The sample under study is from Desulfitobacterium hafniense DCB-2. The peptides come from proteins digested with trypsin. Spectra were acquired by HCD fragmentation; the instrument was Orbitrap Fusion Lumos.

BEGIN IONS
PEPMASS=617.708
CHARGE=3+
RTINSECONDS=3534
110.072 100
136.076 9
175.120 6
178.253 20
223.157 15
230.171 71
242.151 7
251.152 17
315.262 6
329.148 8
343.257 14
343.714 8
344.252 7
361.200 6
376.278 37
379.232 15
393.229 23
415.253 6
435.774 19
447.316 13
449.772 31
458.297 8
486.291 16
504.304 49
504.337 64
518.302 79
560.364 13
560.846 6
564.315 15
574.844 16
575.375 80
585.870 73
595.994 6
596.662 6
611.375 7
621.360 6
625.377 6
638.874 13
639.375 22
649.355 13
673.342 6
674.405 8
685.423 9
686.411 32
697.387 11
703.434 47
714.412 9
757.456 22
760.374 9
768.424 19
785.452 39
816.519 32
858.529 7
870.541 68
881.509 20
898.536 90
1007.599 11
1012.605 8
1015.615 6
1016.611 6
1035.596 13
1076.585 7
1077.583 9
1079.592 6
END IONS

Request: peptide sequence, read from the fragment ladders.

Precursor m/z 617.708 at 3+ works out to 1850.102 Da neutral mass.

Reading from the C-terminal end, the y series starts at water plus a proton (19.018):
y1 376.278: +357.260 = K(+229.16)
y2 447.316: +71.038 = A
y3 504.337: +57.021 = G
y4 575.375: +71.038 = A
y5 703.434: +128.059 = Q
y6 816.519: +113.085 = L/I
MH+ exceeds the last y ion by 1034.59, corresponding to a gap of unknown composition

Here is the b series, read from the N-terminus and starting from a proton (1.007):
b? 714.412: +713.405 = a gap of unknown composition
b? 785.452: +71.040 = A
b? 898.536: +113.084 = L/I
b? 1035.596: +137.060 = H

From these steps alone: <713.405>ALHLQAGAK(tmt). Mass does not tell L from I, so L stands for either.

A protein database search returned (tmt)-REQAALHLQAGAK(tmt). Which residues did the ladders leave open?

Gap 713.405 -> (tmt)-REQA (713.402)
Total: 1850.089 Da calculated, 1850.102 Da from the precursor.

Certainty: 99%
Annotated peaks:
m/z 376.278: y1
m/z 447.316: y2
m/z 504.337: y3
m/z 575.375: y4
m/z 703.434: y5
m/z 816.519: y6
m/z 714.412: b4
m/z 785.452: b5
m/z 393.229: b5^2
m/z 898.536: b6
m/z 449.772: b6^2
m/z 1035.596: b7
m/z 518.302: b7^2
m/z 574.844: b8^2
m/z 638.874: b9^2
m/z 686.411: y5-NH3
m/z 560.846: y9-NH3^2
m/z 697.387: b4-NH3
m/z 768.424: b5-NH3
m/z 881.509: b6-NH3
m/z 757.456: a5
m/z 870.541: a6
m/z 1007.599: a7
m/z 223.157: int. LH-CO
m/z 242.151: int. LQ
m/z 251.152: int. LH
m/z 329.148: int. EQA
m/z 110.072: immonium H
m/z 230.171: intact tag